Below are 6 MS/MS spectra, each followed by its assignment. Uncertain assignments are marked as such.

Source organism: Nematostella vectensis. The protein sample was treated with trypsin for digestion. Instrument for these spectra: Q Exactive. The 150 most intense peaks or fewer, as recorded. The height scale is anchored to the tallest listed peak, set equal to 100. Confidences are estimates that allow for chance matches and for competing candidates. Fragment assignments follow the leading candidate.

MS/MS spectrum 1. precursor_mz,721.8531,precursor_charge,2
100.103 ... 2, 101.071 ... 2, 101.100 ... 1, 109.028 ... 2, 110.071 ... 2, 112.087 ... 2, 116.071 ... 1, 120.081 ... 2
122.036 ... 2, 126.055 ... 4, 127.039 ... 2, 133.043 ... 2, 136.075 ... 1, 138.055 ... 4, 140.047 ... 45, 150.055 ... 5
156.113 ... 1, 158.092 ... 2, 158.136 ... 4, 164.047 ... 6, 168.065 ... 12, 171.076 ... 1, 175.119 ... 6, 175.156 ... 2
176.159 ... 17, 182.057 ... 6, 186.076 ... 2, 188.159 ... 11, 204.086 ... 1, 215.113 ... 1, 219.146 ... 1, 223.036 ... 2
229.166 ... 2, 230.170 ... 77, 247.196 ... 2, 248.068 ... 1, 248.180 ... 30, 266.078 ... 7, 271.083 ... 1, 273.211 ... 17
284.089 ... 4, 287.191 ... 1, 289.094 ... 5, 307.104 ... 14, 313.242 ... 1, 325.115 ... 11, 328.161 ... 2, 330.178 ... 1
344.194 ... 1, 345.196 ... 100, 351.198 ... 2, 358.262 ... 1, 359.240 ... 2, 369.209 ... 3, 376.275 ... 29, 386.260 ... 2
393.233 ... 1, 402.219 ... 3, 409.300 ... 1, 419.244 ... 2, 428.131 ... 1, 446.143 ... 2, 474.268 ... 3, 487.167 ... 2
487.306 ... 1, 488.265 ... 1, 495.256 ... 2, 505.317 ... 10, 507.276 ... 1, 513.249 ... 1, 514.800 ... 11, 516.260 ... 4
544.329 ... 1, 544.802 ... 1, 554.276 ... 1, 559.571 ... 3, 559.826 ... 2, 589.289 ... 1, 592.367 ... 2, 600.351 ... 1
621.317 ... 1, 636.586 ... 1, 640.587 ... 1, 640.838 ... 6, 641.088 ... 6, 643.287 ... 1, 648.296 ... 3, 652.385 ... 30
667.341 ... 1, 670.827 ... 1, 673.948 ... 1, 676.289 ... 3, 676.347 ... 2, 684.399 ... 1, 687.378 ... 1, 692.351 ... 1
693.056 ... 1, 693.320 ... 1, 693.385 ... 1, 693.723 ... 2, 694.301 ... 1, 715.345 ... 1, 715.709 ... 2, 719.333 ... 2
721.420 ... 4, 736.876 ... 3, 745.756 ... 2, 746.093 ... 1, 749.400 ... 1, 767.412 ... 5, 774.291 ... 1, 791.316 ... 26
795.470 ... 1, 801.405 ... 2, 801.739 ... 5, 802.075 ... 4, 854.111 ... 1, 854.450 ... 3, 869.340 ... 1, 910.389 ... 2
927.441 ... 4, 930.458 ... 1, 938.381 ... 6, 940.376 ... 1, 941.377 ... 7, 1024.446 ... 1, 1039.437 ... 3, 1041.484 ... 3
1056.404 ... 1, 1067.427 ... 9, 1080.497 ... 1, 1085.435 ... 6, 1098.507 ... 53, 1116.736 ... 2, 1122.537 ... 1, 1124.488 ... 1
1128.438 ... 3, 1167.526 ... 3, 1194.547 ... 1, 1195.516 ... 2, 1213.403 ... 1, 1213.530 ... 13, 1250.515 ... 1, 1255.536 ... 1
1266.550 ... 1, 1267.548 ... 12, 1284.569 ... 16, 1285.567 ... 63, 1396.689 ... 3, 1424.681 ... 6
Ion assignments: 120.081 [F immonium]; 133.043 [C(cam) immonium]; 230.170 [whole tag]; 345.196 [b1]; 358.262 [y1-H2O]; 376.275 [y1]; 402.219 [b2]; 487.306 [y2-H2O]; 488.265 [a3]; 505.317 [y2]; 516.260 [b3]; 648.296 [a4]; 652.385 [y3]; 676.289 [b4]; 749.400 [y4-H2O]; 767.412 [y4]; 774.291 [b5-NH3]; 791.316 [b5]; 910.389 [a6]; 927.441 [y5]; 938.381 [b6]; 1039.437 [a7]; 1041.484 [y6]; 1067.427 [b7]; 1080.497 [y7-H2O]; 1098.507 [y7]
What it could be:
1. [+229.1629]-N[+0.9840]GNC[+57.0215]DFEK[+229.1629] - 99%
Backbone bonds with an ion: 7 of 7

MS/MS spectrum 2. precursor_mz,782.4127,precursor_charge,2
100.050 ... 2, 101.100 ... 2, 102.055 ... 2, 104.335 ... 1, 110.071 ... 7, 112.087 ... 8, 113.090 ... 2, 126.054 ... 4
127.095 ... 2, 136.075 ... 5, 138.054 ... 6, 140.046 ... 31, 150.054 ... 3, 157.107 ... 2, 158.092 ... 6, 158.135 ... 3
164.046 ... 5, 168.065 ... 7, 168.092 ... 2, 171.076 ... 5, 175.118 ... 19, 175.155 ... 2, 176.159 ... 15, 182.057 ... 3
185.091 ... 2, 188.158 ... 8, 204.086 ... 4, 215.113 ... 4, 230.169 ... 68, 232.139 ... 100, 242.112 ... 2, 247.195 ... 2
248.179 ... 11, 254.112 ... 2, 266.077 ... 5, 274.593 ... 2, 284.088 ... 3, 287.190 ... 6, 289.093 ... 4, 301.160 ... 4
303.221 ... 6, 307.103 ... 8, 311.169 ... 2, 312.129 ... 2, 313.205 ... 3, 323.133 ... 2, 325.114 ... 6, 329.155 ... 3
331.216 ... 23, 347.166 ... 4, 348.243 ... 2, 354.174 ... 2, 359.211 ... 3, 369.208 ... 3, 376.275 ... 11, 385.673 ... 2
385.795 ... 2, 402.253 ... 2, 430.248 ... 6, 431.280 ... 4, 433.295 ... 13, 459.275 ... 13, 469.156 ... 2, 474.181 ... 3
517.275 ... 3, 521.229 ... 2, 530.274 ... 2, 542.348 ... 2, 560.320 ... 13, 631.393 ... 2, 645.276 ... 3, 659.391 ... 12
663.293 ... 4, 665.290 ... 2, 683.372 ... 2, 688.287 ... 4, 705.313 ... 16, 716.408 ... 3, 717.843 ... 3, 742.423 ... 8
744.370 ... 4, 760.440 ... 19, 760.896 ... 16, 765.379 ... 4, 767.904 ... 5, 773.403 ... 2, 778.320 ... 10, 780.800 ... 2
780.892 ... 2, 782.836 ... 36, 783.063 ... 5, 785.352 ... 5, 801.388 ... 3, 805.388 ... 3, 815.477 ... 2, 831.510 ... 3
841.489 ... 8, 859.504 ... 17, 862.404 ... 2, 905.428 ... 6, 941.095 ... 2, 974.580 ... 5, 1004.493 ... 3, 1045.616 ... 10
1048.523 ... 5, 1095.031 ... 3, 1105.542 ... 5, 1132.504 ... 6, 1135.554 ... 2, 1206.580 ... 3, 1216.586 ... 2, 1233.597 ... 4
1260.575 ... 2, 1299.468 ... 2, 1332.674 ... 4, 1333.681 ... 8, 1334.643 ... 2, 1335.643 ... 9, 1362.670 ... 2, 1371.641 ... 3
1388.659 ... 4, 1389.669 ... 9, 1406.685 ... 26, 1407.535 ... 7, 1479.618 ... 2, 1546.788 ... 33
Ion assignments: 112.087 [R-NH3 immonium]; 113.090 [R-NH3 immonium M+1]; 157.107 [y1-H2O]; 158.092 [y1-NH3]; 175.118 [y1]; 215.113 [y2-NH3]; 230.169 [whole tag]; 232.139 [y2]; 303.221 [a1]; 329.155 [y3-H2O]; 331.216 [b1]; 347.166 [y3]; 431.280 [a2]; 459.275 [b2]; 474.181 [int(PSSSN[+0.9840])]; 521.229 [y5]; 560.320 [b3]; 631.393 [a4]; 659.391 [b4]; 688.287 [y7-NH3]; 705.313 [y7]; 742.423 [b5-H2O]; 760.440 [b5]; 773.403 [parent-H2O++]; 831.510 [a6]; 841.489 [b6-H2O]; 859.504 [b6]; 905.428 [y9]; 1004.493 [y10]; 1105.542 [y11]; 1233.597 [y12]; 1332.674 [b11]
What it could be:
1. [+229.1629]-TQTVTVPSSSN[+0.9840]GR - 99%
Backbone bonds with an ion: 10 of 12

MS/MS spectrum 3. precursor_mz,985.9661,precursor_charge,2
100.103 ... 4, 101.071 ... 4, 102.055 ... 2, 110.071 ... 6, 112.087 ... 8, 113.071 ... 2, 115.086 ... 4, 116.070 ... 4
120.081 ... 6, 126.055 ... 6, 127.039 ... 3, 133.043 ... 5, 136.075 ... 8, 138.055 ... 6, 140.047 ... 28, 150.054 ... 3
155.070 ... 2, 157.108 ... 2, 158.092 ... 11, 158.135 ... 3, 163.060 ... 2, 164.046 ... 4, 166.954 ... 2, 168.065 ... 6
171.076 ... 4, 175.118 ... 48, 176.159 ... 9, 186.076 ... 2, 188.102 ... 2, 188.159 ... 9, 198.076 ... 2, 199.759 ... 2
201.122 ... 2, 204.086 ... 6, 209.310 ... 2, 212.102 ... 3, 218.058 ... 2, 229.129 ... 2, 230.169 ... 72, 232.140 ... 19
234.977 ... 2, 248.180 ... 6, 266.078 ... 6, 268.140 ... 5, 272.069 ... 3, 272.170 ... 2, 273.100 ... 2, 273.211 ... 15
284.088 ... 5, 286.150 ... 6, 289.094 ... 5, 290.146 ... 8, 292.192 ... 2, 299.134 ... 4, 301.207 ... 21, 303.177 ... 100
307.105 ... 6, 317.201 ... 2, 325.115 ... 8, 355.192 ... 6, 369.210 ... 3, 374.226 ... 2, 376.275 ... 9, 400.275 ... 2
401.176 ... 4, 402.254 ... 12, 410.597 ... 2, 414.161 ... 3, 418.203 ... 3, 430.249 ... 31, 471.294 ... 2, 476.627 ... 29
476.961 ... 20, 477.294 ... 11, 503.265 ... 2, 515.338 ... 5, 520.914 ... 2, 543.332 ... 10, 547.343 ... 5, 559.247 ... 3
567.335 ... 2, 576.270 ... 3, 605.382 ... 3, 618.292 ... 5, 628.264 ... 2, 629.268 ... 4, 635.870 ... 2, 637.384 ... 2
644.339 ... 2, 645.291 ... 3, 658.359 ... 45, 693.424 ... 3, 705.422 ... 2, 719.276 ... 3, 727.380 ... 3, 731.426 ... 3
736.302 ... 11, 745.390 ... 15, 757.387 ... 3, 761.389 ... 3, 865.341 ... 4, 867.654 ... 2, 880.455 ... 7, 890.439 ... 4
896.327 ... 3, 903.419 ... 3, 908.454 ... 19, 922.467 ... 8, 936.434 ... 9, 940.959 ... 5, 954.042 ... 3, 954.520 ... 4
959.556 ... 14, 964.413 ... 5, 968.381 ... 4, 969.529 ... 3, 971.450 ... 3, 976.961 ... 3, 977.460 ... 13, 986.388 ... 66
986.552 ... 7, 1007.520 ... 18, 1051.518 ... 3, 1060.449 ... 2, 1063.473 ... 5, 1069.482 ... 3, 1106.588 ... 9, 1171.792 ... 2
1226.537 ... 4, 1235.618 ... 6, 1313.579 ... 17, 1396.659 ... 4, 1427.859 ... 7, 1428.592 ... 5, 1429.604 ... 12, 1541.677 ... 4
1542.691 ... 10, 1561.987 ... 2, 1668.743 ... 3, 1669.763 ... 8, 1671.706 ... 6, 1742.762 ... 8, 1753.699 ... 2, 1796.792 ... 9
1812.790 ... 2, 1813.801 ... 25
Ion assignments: 102.055 [E immonium]; 112.087 [R-NH3 immonium]; 133.043 [C(cam) immonium]; 136.075 [Y immonium]; 157.108 [y1-H2O]; 158.092 [y1-NH3]; 175.118 [y1]; 218.058 [int(C[+57.0215]G)]; 229.129 [y2-NH3]; 230.169 [whole tag]; 273.211 [a1]; 286.150 [y3-NH3]; 301.207 [b1]; 303.177 [y3]; 401.176 [y4-NH3]; 402.254 [a2]; 418.203 [y4]; 430.249 [b2]; 515.338 [a3]; 543.332 [b3]; 559.247 [y6-NH3]; 576.270 [y6]; 658.359 [b4]; 719.276 [y7-NH3]; 727.380 [b5-H2O]; 736.302 [y7]; 745.390 [b5]; 865.341 [y8]; 880.455 [a6]; 890.439 [b6-H2O]; 908.454 [b6]; 964.413 [y9]; 976.961 [parent-H2O++]; 977.460 [parent-NH3++]; 1007.520 [b7]; 1063.473 [y10]; 1106.588 [b8]; 1226.537 [y11]; 1235.618 [b9]; 1313.579 [y12]; 1428.592 [y13]; 1541.677 [y14]; 1668.743 [b13]
What it could be:
1. [+229.1629]-AELN[+0.9840]SYVVEC[+57.0215]GTDGAR - 99%
Backbone bonds with an ion: 13 of 15

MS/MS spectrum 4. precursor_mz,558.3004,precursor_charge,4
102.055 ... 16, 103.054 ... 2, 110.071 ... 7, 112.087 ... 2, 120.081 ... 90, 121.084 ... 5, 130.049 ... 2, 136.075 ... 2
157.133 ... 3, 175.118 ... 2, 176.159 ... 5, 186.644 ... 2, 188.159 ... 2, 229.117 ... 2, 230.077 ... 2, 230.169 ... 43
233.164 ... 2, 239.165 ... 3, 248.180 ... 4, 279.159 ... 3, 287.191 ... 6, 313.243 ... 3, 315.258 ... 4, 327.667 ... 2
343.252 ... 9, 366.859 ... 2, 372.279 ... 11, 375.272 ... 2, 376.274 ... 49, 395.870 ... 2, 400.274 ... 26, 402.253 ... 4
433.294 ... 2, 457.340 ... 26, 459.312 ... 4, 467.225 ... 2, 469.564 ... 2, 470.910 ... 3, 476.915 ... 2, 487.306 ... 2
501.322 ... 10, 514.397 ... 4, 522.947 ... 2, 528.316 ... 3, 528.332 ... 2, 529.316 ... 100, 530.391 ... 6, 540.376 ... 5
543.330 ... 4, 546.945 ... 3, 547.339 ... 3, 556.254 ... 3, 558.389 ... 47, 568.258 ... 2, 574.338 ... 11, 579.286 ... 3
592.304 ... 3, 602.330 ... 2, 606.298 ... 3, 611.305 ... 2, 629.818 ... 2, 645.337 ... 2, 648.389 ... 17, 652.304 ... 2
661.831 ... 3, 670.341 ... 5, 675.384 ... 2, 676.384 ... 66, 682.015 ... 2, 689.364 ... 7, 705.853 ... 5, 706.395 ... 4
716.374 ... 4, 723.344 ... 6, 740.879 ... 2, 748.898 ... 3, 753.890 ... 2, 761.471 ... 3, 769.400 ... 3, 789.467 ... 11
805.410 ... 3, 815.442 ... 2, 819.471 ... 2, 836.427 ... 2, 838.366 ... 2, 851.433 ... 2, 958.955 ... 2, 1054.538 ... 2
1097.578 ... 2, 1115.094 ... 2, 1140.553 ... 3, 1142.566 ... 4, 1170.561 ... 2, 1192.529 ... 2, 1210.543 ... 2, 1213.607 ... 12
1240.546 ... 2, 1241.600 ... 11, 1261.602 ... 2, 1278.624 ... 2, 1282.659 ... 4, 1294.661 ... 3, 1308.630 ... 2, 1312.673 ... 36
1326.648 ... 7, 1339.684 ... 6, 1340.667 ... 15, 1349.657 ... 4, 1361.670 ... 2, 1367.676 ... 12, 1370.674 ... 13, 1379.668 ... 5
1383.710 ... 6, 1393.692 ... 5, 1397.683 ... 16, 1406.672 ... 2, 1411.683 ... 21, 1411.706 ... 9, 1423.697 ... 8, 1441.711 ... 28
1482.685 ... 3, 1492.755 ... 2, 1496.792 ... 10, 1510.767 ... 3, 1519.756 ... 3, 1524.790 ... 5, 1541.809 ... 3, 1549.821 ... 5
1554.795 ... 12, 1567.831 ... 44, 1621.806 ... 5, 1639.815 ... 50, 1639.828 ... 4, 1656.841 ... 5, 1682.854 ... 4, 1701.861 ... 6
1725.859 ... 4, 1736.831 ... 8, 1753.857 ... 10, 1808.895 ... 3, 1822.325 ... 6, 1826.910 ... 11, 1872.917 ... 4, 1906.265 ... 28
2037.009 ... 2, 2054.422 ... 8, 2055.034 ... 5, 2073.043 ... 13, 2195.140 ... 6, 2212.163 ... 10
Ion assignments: -
What it could be: unassigned

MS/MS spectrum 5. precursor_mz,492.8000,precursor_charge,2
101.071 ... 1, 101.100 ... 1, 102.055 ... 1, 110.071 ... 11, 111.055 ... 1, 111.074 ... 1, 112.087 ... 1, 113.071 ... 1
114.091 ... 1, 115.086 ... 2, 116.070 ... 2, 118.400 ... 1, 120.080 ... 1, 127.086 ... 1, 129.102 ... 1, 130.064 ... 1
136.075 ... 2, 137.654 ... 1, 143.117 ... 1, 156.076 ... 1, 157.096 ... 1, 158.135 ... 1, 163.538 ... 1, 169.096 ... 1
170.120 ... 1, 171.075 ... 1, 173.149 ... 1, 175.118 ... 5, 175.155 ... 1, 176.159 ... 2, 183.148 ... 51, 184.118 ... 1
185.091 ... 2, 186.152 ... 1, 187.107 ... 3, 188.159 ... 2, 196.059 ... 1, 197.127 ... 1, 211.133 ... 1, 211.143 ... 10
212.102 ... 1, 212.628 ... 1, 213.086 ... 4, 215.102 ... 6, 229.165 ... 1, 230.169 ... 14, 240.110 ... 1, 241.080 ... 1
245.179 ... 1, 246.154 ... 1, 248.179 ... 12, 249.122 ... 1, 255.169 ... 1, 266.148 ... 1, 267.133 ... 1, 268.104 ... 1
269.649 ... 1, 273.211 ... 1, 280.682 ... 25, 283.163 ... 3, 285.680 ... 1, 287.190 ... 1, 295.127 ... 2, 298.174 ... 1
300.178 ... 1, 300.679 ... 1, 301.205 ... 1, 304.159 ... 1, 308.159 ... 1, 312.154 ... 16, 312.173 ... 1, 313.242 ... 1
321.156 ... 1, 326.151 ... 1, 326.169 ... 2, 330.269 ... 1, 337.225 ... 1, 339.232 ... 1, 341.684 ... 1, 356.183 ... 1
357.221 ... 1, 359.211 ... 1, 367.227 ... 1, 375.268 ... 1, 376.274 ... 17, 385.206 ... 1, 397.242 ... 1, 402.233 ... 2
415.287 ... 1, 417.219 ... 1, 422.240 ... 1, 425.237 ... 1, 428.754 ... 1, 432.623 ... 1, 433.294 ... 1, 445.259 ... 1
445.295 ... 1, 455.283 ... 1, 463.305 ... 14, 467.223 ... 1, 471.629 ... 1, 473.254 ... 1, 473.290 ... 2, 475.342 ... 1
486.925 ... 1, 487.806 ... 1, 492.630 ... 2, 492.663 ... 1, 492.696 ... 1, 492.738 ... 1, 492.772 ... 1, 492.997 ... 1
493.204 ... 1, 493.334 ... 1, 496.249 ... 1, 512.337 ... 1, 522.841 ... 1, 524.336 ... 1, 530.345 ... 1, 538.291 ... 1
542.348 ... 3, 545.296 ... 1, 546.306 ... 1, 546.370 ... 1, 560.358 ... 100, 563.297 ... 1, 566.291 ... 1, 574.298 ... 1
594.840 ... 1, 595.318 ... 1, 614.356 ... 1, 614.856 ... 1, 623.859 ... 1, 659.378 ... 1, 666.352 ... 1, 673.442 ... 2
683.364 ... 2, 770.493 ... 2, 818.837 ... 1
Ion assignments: 157.096 [int(PS-CO)]; 183.148 [int(PI-CO)]; 185.091 [int(PS)]; 187.107 [a2]; 211.143 [int(PI)]; 213.086 [int(DP)]; 215.102 [b2]; 230.169 [whole tag]; 298.174 [int(IPS)]; 312.154 [b3]; 326.169 [int(DPI)]; 337.225 [y4++]; 376.274 [y1]; 397.242 [a4]; 425.237 [b4]; 445.295 [y2-H2O]; 463.305 [y2]; 542.348 [y3-H2O]; 560.358 [y3]; 673.442 [y4]; 770.493 [y5]
What it could be:
1. VDPIPSK[+229.1629] - 99%
Backbone bonds with an ion: 5 of 6

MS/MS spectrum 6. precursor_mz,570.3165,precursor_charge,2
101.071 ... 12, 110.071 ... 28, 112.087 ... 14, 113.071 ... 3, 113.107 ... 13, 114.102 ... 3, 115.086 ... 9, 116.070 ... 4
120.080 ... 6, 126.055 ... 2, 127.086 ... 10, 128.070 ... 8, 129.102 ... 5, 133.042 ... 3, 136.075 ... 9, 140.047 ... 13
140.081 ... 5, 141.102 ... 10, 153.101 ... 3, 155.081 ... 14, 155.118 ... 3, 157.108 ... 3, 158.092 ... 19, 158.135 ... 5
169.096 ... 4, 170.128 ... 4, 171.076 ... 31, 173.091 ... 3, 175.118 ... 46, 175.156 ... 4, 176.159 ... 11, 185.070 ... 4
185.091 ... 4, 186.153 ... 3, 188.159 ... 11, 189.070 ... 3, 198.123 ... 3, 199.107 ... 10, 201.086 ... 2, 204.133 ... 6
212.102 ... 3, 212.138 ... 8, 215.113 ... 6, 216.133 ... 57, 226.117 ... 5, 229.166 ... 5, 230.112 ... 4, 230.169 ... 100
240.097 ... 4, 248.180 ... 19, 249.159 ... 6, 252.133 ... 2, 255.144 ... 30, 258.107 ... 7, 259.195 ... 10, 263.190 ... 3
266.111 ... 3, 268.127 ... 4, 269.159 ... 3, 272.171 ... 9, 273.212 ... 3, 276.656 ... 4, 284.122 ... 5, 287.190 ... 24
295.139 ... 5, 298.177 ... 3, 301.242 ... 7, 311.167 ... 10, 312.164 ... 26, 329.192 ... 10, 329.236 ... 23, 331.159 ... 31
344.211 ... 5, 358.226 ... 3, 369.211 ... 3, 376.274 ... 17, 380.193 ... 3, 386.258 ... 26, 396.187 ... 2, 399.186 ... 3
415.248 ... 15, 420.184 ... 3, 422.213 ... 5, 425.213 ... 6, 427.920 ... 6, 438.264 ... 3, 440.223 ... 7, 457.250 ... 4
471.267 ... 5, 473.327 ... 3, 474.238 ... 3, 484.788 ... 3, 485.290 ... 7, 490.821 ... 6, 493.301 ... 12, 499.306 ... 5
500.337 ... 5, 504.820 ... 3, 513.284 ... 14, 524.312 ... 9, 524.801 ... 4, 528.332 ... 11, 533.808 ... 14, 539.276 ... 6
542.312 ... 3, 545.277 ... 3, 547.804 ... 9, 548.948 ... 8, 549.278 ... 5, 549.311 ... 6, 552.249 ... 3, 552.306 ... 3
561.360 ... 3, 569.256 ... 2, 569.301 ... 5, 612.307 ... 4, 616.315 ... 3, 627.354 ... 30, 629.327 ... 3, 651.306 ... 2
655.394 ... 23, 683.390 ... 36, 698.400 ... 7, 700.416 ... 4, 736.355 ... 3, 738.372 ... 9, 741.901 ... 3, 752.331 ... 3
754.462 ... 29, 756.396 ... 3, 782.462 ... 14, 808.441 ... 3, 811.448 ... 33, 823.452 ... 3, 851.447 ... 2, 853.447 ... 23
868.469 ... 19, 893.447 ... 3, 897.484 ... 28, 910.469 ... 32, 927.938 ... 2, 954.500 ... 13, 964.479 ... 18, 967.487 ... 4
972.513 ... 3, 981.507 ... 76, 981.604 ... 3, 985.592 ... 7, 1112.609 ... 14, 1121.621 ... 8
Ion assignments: 101.071 [Q immonium]; 112.087 [R-NH3 immonium]; 157.108 [y1-H2O]; 158.092 [y1-NH3]; 175.118 [y1]; 230.169 [whole tag]; 255.144 [y2-NH3]; 259.195 [a1]; 266.111 [int(PEG-H2O)]; 272.171 [y2]; 284.122 [int(PEG)]; 287.190 [b1]; 312.164 [y3-NH3]; 329.192 [y3]; 440.223 [y4-NH3]; 457.250 [y4]; 485.290 [a3]; 513.284 [b3]; 627.354 [y6]; 655.394 [a5]; 683.390 [b5]; 756.396 [y7]; 811.448 [b6]; 851.447 [b7-NH3]; 853.447 [y8]; 868.469 [b7]
What it could be:
1. [+229.1629]-GPEGIQGPR - 90%
Backbone bonds with an ion: 7 of 8